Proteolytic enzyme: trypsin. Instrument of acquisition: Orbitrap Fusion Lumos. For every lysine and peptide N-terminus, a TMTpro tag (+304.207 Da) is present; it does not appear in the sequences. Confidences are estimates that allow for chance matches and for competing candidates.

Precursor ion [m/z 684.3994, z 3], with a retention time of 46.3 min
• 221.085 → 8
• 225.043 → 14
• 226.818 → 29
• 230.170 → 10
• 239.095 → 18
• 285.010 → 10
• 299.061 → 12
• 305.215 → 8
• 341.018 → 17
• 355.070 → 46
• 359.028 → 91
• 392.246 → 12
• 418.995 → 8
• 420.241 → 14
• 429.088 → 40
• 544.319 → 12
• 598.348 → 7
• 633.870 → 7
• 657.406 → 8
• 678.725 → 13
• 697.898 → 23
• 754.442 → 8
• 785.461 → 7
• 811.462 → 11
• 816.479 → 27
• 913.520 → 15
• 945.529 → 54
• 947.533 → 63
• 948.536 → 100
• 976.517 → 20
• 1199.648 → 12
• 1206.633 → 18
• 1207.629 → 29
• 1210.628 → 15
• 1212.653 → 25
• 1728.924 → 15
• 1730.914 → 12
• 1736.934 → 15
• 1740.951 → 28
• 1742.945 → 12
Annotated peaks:
305.215	cleaved tag
392.246	a1
420.241	b1
544.319	y6
598.348	b6(2+)
633.870	b7(2+)
657.406	y7
678.725	parent-17(3+)
697.898	b8(2+)
754.442	b9(2+)
785.461	y8
811.462	b11(2+)
816.479	y14(2+)
913.520	y10
1199.648	y13
Sequence: DKGTQGAQLGGVGVR (0.99)
Mods: only the fixed ones
Elemental formula: C75[13C]14H153N23[15N]4O27
Calculated monoisotopic mass: 2050.1780 Da
Precursor mass error: -0.8 ppm
Cleavages seen: 8 of 14
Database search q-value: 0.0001
Measured neutral mass: 2050.176 Da
Stretches of unproven order: G3-Q5, V12-R15